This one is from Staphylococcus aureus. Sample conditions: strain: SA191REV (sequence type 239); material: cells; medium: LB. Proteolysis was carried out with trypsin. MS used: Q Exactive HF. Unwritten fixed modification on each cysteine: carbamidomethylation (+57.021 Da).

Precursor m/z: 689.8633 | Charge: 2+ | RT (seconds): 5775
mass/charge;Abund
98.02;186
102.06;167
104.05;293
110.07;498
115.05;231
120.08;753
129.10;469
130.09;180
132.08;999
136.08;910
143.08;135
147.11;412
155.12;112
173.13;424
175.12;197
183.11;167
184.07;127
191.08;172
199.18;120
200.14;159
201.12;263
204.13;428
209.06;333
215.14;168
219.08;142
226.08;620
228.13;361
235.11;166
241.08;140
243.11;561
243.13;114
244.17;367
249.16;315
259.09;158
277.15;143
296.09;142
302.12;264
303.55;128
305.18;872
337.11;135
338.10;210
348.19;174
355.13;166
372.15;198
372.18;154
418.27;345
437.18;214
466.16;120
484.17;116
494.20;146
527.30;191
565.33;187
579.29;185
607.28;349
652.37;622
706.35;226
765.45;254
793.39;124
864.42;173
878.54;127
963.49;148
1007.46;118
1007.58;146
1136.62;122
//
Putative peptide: NQEELISFITGK [99%]
Modifications: none; Chemical formula: C61H99N15O21; Calculated monoisotopic mass: 1377.7140 Da; Share of listed intensity explained: 41%; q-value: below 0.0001; Protein: Abi-alpha protein (rep, Q84BP2); Protein positions: 71-82; Taxon: Staphylococcus aureus; Neutral mass: 1377.712 Da; Residues whose order the peaks leave open: N1-Q2
Labelled peaks: 147.11: y1 | 204.13: y2 | 305.18: y3 | 418.27: y4 | 565.33: y5 | 652.37: y6 | 765.45: y7 | 878.54: y8 | 1007.58: y9 | 1136.62: y10 | 243.11: b2 | 372.15: b3 | 129.10: y1-H2O | 130.09: y1-NH3 | 226.08: b2-NH3 | 355.13: b3-NH3 | 484.17: b4-NH3 | 348.19: int. ISF | 372.18: int. EEL | 102.06: imm(E) | 120.08: imm(F)